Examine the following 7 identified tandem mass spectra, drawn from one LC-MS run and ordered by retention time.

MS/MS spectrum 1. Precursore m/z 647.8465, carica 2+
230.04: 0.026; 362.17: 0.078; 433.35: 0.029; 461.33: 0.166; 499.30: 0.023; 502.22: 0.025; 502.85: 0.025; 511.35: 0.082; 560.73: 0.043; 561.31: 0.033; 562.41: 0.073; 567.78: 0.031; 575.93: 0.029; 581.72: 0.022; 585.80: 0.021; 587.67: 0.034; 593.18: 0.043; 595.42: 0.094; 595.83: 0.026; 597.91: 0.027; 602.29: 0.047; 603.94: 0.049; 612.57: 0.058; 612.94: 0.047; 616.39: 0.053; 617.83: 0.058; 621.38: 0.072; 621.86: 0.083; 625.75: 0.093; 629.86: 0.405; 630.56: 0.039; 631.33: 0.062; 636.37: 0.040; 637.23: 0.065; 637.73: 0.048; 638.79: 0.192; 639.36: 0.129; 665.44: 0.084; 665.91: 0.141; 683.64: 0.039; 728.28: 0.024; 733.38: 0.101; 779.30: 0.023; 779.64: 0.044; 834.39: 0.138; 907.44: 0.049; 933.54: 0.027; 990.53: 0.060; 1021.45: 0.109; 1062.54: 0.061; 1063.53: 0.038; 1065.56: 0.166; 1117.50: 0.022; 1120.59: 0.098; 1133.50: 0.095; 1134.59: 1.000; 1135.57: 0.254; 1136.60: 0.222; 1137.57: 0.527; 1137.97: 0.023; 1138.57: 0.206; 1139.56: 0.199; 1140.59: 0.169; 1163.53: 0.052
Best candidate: [+304.2071]-GVTGC[+57.0215]QNVR
Assignment confidence: strong
Annotation:
mz,ion
638.79,parent-H2O²⁺
461.33,b(2)
834.39,y(7)
1021.45,b(7)
733.38,y(6)
1120.59,b(8)
362.17,b(1)
562.41,b(3)
907.44,b(6)
433.35,a(2)
933.54,y(8)
499.30,y(4)-NH3
779.30,b(5)

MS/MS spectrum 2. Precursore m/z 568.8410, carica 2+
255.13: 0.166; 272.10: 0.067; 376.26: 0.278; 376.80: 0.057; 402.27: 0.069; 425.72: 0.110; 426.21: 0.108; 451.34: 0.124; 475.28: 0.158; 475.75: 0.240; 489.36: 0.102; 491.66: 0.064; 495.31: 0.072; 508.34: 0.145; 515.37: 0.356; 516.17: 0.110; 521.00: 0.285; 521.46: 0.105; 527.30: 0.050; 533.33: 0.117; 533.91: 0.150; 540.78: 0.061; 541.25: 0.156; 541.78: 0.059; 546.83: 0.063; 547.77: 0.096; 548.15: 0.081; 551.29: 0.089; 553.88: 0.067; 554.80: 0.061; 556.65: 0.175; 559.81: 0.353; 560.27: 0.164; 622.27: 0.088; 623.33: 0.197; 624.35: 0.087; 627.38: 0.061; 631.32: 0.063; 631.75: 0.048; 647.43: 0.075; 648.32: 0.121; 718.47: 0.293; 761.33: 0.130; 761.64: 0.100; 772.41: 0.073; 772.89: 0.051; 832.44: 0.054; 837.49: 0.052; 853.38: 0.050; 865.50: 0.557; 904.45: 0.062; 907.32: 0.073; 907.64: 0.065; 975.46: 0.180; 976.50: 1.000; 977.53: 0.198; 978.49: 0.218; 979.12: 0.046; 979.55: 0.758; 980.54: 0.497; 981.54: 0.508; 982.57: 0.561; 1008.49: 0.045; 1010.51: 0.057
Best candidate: [+304.2071]-ALSAAFPR
Assignment confidence: very strong
Annotation:
mz,ion
865.50,b(6)
559.81,parent-H2O²⁺
718.47,b(5)
376.26,b(1)
255.13,y(2)-NH3
761.33,y(7)
648.32,y(6)
489.36,b(2)
647.43,b(4)
402.27,y(3)-NH3
272.10,y(2)
631.32,y(6)-NH3
837.49,a(6)

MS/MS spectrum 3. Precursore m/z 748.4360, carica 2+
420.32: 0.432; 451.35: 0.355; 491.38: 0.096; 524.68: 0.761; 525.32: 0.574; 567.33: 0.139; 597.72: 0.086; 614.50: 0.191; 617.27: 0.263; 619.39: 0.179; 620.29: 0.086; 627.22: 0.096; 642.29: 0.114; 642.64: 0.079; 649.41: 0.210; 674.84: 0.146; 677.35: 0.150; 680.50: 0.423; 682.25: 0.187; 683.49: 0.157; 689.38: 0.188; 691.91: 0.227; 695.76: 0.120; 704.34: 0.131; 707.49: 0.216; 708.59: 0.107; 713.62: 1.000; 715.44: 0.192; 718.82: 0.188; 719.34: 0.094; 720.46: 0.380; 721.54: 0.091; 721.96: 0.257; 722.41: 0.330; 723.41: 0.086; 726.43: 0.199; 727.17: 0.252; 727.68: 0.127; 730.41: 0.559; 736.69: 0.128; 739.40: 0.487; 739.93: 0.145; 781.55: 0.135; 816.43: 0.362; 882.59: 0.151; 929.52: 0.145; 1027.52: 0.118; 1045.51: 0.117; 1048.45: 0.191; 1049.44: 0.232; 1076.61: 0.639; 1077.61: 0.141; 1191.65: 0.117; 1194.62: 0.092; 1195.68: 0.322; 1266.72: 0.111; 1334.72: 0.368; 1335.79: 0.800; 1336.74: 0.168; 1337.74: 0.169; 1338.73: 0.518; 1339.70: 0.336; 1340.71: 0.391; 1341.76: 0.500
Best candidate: [+304.2071]-DFLTTYK[+304.2071]
Assignment confidence: very strong
Annotation:
mz,ion
1076.61,y(6)
739.40,parent-H2O²⁺
420.32,b(1)
680.50,b(3)
816.43,y(4)
451.35,y(1)
715.44,y(3)
614.50,y(2)
882.59,b(5)
929.52,y(5)
1077.61,y(6)+i
567.33,b(2)
781.55,b(4)
1027.52,b(6)-H2O
1045.51,b(6)

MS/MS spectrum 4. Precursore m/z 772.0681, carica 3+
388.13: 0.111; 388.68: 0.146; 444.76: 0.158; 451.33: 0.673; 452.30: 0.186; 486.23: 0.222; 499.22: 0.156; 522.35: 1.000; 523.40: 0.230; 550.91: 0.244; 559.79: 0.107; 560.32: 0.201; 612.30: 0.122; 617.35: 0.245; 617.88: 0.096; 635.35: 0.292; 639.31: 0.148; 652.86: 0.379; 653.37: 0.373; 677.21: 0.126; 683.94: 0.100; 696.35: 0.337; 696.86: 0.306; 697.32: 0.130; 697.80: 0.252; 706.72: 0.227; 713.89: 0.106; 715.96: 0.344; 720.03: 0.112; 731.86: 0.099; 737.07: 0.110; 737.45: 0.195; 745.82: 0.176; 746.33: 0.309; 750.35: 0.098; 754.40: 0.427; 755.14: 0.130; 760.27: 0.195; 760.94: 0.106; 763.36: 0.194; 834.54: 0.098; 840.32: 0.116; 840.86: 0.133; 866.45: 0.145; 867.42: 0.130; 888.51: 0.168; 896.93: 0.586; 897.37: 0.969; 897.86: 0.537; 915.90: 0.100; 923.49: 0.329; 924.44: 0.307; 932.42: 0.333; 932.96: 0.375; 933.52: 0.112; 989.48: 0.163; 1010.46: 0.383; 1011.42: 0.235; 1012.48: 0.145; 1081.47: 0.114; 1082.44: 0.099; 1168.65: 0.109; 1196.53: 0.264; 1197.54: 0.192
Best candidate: [+304.2071]-GHLYLTEDASGPNGLFYR
Assignment confidence: very strong
Annotation:
mz,ion
1010.46,y(9)
652.86,b(9)²⁺
715.96,b(11)-H2O²⁺
696.35,b(10)²⁺
923.49,y(8)
1196.53,y(11)
617.35,b(8)²⁺
1011.42,y(9)+i
1197.54,y(11)+i
888.51,b(5)
989.48,b(6)
444.76,b(5)²⁺
499.22,b(2)
866.45,y(7)
612.30,b(3)
1081.47,y(10)
559.79,b(7)²⁺
713.89,y(13)²⁺
915.90,b(15)²⁺
1082.44,y(10)+i

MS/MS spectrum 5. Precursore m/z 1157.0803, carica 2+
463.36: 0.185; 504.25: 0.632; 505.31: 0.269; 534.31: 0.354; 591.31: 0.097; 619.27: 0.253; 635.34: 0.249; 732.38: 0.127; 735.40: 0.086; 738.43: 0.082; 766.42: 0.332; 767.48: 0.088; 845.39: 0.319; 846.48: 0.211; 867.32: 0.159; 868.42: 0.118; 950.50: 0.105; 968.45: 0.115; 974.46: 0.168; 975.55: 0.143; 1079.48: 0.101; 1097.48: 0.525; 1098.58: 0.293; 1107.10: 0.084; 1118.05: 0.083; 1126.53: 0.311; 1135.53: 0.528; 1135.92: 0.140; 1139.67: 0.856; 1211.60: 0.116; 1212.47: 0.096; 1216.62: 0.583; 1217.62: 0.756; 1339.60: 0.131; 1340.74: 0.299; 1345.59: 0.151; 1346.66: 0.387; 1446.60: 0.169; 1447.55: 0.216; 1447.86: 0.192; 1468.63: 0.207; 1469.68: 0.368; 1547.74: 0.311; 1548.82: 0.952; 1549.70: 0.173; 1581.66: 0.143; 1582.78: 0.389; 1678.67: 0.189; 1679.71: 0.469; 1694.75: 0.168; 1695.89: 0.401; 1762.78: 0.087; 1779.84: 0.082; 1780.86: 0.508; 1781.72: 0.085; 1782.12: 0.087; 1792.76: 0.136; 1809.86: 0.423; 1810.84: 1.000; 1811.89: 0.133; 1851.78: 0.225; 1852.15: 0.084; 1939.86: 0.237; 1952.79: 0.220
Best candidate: [+304.2071]-GTATMTTEGGQELIDELSR
Assignment confidence: very strong
Annotation:
mz,ion
504.25,y(4)
1216.62,y(11)
1097.48,b(8)
1809.86,b(15)
534.31,b(3)
766.42,b(5)
845.39,y(7)
1547.74,y(14)
1098.58,b(8)+i
505.31,y(4)+i
619.27,y(5)
635.34,b(4)
846.48,y(7)+i
1468.63,b(12)
1678.67,y(15)
463.36,b(2)
1446.60,y(13)
974.46,y(8)
1694.75,b(14)
867.32,b(6)
1345.59,y(12)
1581.66,b(13)
1792.76,b(15)-NH3
1339.60,b(11)
732.38,y(6)
1211.60,b(10)
968.45,b(7)
950.50,b(7)-H2O
1079.48,b(8)-H2O
1212.47,b(10)+i
767.48,b(5)+i
1762.78,y(16)-NH3
1779.84,y(16)
738.43,a(5)

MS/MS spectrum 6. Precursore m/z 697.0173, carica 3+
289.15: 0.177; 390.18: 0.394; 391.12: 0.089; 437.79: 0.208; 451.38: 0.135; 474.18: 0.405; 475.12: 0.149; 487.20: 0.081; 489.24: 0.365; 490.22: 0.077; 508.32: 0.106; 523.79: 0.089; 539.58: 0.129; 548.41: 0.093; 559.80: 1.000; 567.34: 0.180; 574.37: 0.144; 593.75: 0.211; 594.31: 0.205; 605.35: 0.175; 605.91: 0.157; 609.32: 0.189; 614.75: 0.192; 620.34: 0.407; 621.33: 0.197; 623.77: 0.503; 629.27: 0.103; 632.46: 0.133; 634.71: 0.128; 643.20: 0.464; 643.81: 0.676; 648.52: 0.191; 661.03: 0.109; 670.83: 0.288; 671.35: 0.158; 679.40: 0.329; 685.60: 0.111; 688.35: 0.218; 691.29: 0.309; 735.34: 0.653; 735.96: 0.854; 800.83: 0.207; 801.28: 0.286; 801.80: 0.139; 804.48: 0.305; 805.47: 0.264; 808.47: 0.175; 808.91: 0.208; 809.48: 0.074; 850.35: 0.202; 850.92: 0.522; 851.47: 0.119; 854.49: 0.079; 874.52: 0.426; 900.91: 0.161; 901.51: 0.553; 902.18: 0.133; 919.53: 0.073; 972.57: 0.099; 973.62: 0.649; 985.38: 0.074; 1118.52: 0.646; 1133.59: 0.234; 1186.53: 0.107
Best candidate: [+304.2071]-AYDSLGC[+57.0215]DVLAMVTNR
Assignment confidence: strong
Annotation:
mz,ion
735.34,b(11)²⁺
850.92,b(13)²⁺
643.20,b(9)²⁺
620.34,y(5)
390.18,y(3)
489.24,y(4)
691.29,y(6)
804.48,y(7)
593.75,b(8)²⁺
800.83,b(12)²⁺
621.33,y(5)+i
289.15,y(2)
900.91,b(14)²⁺
1186.53,b(8)
391.12,y(3)+i
854.49,b(5)
490.22,y(4)+i

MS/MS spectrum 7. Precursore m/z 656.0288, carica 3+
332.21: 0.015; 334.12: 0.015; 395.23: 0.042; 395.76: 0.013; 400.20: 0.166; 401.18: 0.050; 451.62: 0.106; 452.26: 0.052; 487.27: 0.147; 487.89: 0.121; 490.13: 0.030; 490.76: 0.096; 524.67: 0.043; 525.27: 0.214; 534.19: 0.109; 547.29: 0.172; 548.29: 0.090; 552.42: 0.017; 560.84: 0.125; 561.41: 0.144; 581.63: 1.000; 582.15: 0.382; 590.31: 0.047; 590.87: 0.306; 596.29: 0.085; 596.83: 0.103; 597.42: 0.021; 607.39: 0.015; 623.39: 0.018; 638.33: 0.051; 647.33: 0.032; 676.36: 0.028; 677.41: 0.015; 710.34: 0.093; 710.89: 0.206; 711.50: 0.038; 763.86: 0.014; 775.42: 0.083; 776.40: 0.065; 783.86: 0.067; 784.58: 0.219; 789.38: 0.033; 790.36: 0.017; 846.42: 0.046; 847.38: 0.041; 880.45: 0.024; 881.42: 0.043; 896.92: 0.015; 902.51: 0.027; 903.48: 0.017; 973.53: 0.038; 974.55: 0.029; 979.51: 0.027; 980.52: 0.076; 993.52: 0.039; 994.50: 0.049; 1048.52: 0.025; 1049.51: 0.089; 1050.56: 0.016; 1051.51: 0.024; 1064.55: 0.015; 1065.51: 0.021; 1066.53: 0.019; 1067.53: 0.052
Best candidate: [+304.2071]-DAGQILAFADIFPGAR
Assignment confidence: strong
Annotation:
mz,ion
710.89,b(11)²⁺
547.29,y(5)
400.20,y(4)
487.27,b(7)²⁺
560.84,b(8)²⁺
596.83,b(9)²⁺
775.42,y(7)
401.18,y(4)+i
846.42,y(8)
993.52,y(9)
973.53,b(7)
789.38,b(5)
974.55,b(7)+i
676.36,b(4)
902.51,b(6)
790.36,b(5)+i
903.48,b(6)+i
677.41,b(4)+i
1064.55,y(10)

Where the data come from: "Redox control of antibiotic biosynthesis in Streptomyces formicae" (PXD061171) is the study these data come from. The sample under study is from Streptomyces formicae. Biomass from SFM agar (5 days, cellophane) lysed in SDS, chloroform/methanol precipitation, trypsin digestion in SDC, TMT16plex labelling, pooled, high-pH reversed-phase fractionation, LC-MS/MS on Orbitrap Eclipse. Conditions of this sample: material: whole-cell biomass; medium: SFM agar; time: 5 days growth. Enzyme: trypsin. Mass spectrometer: Orbitrap Eclipse. Fragmentation method: CID. Fragment m/z values are accurate only to about 0.5.